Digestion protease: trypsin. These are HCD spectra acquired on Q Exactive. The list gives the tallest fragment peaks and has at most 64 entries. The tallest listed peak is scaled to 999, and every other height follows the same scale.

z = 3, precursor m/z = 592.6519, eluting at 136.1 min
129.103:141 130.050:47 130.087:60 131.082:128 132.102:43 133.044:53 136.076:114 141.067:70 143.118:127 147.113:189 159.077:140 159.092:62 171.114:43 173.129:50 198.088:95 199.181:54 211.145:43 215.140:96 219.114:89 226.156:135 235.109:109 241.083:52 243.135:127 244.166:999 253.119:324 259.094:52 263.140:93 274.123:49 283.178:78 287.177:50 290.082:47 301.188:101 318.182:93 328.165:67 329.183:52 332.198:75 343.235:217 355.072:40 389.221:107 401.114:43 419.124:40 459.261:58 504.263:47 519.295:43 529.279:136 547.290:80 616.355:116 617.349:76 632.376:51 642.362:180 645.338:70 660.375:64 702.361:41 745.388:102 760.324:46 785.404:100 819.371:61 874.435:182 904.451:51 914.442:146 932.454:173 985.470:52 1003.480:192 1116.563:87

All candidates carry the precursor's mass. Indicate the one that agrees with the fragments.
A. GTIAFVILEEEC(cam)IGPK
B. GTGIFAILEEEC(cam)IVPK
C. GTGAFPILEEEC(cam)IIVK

Choice B (GTGIFAILEEEC(cam)IVPK). Matched b and y fragment ions: 4 for A, 12 for B and 4 for C.

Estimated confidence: 99%
Assignments: 147.113 y1; 244.166 y2; 343.235 y3; 616.355 y5; 745.388 y6; 874.435 y7; 1003.480 y8; 1116.563 y9; 159.077 b2; 329.183 b4; 547.290 b6; 660.375 b7; 129.103 y1-H2O; 130.087 y1-NH3; 226.156 y2-H2O; 985.470 y8-H2O; 141.067 b2-H2O; 198.088 b3-H2O; 529.279 b6-H2O; 642.362 b7-H2O; 131.082 a2; 301.188 a4; 519.295 a6; 632.376 a7; 143.118 GI-CO internal; 171.114 GI internal; 215.140 LE-CO internal; 219.114 FA internal; 241.083 EE-H2O internal; 243.135 LE internal; 259.094 EE internal; 274.123 C(cam)I internal; 290.082 EC(cam) internal; 318.182 GIF internal; 332.198 IFA internal; 389.221 GIFA internal; 401.114 EEC(cam)-H2O internal; 419.124 EEC(cam) internal; 133.044 immonium C(cam)